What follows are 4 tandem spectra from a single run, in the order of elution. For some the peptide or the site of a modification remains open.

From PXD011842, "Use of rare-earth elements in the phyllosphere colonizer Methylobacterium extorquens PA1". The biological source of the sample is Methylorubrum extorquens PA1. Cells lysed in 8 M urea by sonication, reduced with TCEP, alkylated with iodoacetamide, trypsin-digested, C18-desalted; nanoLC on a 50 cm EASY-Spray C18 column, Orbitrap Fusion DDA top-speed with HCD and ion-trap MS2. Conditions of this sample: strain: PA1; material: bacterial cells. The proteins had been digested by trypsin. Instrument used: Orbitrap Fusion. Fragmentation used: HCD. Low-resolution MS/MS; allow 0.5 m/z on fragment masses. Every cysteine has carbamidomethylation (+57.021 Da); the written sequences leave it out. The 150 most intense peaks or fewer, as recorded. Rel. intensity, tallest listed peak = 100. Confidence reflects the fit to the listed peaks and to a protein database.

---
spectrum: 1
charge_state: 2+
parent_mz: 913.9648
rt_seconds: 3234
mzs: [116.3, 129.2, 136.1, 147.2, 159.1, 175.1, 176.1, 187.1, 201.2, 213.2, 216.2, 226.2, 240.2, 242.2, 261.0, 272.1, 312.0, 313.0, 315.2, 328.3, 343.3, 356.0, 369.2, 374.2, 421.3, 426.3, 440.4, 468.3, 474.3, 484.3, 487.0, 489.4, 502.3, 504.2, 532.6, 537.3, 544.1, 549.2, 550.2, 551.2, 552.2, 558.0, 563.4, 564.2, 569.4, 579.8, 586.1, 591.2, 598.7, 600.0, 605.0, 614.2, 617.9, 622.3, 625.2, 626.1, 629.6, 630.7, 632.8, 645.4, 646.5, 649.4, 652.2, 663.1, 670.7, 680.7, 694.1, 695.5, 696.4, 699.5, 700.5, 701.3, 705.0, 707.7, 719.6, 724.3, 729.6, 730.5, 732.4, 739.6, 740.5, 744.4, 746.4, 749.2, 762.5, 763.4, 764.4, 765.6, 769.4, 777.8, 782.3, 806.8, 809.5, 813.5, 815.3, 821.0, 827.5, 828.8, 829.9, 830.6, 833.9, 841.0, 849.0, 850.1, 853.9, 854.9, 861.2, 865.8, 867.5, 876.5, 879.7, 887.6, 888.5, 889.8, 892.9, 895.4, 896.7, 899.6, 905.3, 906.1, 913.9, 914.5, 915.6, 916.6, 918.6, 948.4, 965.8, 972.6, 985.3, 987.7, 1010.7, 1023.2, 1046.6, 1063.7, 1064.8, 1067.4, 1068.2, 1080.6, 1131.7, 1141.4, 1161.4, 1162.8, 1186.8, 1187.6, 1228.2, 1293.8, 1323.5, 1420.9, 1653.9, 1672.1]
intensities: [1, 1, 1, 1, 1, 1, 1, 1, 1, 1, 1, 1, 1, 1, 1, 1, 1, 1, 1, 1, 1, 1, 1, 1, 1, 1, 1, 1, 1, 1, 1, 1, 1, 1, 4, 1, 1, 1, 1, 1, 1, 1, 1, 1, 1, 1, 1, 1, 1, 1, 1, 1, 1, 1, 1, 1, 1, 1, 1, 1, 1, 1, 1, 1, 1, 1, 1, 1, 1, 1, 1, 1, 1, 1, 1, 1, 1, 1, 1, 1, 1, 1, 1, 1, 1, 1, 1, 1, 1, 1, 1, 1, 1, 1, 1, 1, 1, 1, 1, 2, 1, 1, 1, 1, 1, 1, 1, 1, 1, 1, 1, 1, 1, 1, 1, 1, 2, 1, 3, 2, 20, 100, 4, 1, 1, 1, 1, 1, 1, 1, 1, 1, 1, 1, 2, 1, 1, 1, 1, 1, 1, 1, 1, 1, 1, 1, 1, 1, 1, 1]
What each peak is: nothing assigned
Assignment: not identified
Observed mass: 1825.915 Da

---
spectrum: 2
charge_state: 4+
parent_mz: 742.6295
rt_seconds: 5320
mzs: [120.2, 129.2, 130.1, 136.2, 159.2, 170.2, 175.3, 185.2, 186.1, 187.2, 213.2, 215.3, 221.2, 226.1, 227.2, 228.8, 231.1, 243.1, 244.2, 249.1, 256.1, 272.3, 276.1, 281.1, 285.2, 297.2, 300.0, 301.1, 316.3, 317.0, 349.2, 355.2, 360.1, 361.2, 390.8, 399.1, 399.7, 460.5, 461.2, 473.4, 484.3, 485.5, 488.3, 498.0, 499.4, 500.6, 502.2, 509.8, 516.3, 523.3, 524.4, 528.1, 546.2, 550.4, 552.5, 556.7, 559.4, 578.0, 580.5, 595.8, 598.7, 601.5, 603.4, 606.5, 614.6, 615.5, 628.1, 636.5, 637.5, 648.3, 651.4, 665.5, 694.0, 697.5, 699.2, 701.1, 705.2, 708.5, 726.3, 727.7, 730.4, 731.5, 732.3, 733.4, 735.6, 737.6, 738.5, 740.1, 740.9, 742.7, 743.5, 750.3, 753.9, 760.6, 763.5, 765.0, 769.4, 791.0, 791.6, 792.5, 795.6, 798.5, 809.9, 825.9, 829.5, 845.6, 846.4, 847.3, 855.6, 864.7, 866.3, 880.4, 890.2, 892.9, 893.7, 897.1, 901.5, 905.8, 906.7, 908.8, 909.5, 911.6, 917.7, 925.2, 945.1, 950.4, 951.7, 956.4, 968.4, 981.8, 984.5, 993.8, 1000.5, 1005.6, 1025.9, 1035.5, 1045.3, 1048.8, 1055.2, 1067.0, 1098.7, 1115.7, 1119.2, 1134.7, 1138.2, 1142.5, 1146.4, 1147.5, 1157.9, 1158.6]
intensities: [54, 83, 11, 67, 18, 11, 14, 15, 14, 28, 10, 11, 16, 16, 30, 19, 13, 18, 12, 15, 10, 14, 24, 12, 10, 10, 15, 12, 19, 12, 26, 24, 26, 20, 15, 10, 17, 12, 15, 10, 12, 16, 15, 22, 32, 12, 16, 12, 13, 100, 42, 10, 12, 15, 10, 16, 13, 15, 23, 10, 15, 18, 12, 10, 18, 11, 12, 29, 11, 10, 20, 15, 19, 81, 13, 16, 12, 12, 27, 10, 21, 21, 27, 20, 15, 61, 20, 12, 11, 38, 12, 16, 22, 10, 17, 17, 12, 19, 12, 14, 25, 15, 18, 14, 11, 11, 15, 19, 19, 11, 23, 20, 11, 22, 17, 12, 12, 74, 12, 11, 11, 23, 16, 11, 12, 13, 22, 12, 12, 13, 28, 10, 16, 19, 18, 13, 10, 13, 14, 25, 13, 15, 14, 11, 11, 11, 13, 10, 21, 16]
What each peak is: 175.3 -> y_1 +R, 523.3 -> y_4 +YAN, 636.5 -> y_5 +L, 737.6 -> y_6 +T, 740.1 -> y_12++, 905.8 -> y_15++ +TET, 1055.2 -> y_18++ +DAL, 1119.2 -> y_19++ +Q, 249.1 -> b_2 +TF, 603.4 -> b_5 +KPE, 731.5 -> b_6 +Q, 1158.6 -> b_10, 911.6 -> b_16++, 221.2 -> a_2, 120.2 -> imm. F, 136.2 -> imm. Y, 524.4 -> y_4 13C, 637.5 -> y_5 13C, 738.5 -> y_6 13C
Assignment: TFKPEQQDALTETFGKYFVTLYANR (confidence 85%)
Mods: none; Error: +2.5 ppm; Share of listed intensity explained: 22%; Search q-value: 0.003; Observed mass: 2966.489 Da

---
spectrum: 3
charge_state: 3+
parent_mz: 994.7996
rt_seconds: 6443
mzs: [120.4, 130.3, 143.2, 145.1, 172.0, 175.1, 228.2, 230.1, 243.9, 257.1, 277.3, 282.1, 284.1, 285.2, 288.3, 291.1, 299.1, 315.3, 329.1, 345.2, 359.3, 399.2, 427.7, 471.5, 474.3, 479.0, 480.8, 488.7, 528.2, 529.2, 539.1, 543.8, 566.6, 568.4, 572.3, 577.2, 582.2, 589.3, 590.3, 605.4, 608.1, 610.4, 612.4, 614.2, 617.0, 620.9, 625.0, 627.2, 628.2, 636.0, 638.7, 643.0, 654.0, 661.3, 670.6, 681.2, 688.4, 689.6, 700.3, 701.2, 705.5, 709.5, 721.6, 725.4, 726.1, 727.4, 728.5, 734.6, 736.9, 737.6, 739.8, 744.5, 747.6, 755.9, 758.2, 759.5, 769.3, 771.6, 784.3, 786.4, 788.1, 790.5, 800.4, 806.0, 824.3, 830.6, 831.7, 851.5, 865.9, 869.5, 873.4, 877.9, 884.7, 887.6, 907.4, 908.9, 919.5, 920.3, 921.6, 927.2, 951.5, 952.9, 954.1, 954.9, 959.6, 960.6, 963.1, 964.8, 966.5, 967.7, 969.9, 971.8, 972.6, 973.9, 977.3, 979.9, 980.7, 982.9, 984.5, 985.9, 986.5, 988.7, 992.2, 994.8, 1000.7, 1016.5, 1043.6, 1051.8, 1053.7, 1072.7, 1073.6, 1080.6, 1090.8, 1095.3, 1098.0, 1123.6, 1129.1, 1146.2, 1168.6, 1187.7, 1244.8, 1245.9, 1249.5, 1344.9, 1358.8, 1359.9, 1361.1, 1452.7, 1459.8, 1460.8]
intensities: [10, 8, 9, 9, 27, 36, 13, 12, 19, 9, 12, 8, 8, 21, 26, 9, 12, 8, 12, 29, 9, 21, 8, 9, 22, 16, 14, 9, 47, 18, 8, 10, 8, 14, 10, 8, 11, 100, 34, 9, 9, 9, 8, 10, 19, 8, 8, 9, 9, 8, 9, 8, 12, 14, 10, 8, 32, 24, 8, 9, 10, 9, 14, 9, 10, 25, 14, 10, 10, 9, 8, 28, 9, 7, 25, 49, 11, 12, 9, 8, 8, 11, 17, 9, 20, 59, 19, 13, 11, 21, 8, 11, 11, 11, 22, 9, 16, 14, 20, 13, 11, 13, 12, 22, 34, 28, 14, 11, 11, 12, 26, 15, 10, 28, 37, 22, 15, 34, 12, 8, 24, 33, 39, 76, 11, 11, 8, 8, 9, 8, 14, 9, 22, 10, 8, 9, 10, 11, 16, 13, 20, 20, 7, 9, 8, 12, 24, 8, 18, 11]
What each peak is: nothing assigned
Assignment: unidentified
Observed mass: 2981.377 Da

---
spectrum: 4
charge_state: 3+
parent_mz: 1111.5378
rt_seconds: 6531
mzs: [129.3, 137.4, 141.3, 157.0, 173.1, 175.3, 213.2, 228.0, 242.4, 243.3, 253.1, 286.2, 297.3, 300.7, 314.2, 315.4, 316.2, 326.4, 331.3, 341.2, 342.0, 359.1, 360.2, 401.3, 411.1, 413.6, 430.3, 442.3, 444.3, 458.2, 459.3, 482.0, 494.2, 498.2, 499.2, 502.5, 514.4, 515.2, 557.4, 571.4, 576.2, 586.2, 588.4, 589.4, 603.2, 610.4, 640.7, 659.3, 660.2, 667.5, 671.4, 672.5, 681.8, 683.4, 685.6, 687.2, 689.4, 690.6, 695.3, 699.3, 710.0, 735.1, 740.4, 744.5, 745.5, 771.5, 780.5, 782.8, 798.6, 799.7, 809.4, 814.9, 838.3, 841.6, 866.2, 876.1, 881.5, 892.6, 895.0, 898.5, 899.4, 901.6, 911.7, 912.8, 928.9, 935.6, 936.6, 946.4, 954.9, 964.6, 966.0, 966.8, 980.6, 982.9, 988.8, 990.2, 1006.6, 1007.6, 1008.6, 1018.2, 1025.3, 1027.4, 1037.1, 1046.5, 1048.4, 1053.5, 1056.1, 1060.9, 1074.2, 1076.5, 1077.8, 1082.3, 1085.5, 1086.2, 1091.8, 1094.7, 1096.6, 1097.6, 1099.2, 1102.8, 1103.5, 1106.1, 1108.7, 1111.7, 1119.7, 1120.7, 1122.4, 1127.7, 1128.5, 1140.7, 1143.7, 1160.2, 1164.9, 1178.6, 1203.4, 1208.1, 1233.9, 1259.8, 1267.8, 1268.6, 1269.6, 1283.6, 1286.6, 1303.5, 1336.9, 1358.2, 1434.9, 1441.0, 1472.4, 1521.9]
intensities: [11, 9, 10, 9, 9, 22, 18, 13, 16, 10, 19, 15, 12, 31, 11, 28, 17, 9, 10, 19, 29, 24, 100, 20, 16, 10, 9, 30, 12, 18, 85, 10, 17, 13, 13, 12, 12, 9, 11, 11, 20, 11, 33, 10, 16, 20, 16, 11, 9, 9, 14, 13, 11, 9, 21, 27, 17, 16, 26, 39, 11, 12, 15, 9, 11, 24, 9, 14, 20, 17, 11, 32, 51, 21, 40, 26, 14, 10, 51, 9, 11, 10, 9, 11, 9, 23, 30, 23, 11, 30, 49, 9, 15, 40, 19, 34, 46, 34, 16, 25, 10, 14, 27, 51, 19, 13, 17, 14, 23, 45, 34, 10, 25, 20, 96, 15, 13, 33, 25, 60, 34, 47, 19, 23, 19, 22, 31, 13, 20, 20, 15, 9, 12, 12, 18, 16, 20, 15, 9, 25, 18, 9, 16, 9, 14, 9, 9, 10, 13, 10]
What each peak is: 175.3 -> y_1 +R, 360.2 -> y_3 +GQ, 459.3 -> y_4 +V, 588.4 -> y_5 +E, 689.4 -> y_6 +T, 1006.6 -> y_9 +ADM, 1119.7 -> y_10 +I, 173.1 -> b_2 +GD, 359.1 -> b_4 +DA, 458.2 -> b_5 +V, 699.3 -> b_7 +LQ, 798.6 -> b_8 +V, 671.4 -> y_6-H2O or a_7, 589.4 -> y_5 13C, 1007.6 -> y_9 13C
Assignment: GDDAVLQVPAGTQVFAEDGETLIADMTEVGQR (confidence 90%)
Mods: none; Error: +1.1 ppm; Share of listed intensity explained: 16%; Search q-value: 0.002; Observed mass: 3331.592 Da